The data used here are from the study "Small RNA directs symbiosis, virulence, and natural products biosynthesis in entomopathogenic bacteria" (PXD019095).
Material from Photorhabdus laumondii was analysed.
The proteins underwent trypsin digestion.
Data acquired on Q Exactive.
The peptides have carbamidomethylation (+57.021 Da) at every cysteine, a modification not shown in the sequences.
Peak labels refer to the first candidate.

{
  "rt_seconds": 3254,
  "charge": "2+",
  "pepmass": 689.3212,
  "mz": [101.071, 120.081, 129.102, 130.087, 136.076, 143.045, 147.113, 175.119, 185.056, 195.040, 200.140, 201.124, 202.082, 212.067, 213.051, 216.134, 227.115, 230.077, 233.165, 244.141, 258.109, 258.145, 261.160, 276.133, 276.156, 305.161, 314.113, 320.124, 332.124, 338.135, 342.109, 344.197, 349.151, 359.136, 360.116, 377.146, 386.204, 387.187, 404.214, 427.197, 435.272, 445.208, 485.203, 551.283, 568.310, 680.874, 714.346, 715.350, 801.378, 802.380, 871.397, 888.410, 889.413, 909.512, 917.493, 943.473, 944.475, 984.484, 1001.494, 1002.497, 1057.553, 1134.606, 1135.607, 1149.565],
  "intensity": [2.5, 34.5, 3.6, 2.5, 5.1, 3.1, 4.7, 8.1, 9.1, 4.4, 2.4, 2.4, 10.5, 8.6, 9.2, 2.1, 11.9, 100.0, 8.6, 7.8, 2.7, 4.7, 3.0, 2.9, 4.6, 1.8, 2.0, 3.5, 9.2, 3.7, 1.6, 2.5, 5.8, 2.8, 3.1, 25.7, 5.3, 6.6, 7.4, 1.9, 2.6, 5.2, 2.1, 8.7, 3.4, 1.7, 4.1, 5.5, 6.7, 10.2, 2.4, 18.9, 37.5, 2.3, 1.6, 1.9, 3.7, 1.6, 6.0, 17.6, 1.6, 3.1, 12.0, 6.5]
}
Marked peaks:
ion	m/z
y1	147.113
y2	276.156
y3	404.214
y4	551.283
y5	714.346
y6	801.378
y7	888.410
y8	1001.494
b2	230.077
b3	377.146
y1-H2O	129.102
y1-NH3	130.087
y2-H2O	258.145
y3-H2O	386.204
y3-NH3	387.187
b2-H2O	212.067
b2-NH3	213.051
b3-H2O	359.136
b3-NH3	360.116
a2	202.082
a3	349.151
int LS	201.124
int FL-CO	233.165
int QE	258.109
int FL	261.160
int FQ	276.133
int SSY-H2O	320.124
int SSY	338.135
int SSYF	485.203
imm Q	101.071
imm F	120.081
imm Y	136.076
Potential peptides:
- DNFLSSYFQEK | very high
Modifications: none; Error: +2.2 ppm; Bond coverage: 9 of 10; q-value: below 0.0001; Protein: Helix-turn-helix transcriptional regulator (GPY51_20120, A0A6L9JP11); Residues: 96-106; Precursor neutral mass: 1376.628 Da; Residues the ladder does not order: D1-N2